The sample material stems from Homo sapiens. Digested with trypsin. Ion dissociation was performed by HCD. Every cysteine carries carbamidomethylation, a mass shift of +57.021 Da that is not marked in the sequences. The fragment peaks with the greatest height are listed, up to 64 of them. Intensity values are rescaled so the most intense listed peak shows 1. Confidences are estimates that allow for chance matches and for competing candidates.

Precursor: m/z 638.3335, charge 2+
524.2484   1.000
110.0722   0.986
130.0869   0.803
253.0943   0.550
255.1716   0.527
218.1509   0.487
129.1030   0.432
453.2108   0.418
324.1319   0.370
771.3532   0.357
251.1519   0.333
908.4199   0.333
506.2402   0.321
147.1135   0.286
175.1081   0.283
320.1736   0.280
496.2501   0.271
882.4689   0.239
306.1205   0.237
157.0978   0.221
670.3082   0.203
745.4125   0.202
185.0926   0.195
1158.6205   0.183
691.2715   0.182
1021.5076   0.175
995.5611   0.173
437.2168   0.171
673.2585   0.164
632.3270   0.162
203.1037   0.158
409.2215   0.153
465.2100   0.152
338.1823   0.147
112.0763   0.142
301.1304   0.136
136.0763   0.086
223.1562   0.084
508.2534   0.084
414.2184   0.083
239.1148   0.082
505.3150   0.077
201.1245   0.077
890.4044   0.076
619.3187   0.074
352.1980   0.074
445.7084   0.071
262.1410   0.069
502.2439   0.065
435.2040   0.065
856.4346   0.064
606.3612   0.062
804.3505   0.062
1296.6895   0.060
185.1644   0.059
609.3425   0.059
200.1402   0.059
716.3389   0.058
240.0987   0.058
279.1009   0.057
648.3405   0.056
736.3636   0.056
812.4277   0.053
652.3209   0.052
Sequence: [+42.0106]-LVLHTSSYDAK
Conf.: 0.99
Calculated mass: 1274.6507 Da
Precursor error: +1.4 ppm
Matched intensity: 41%
From protein: Protein-arginine deiminase type-3 (PADI3, Q9ULW8)
Position in protein: 199-209
Residues whose order the peaks leave open: L1-V2, Y8-D9
Peak identities:
110.07  imm H
130.09  y1-NH3+
255.17  b2+
218.15  y2+
129.10  y1-H2O+
771.35  y7+
908.42  y8+
147.11  y1+
496.25  y4+
670.31  y6+
1021.51  y9+
136.08  imm Y
505.32  b4+
201.12  y2-NH3+
890.40  y8-H2O+
352.20  internal LHT
445.71  y8-H2O++
502.24  y9-H2O++
606.36  b5+
200.14  y2-H2O+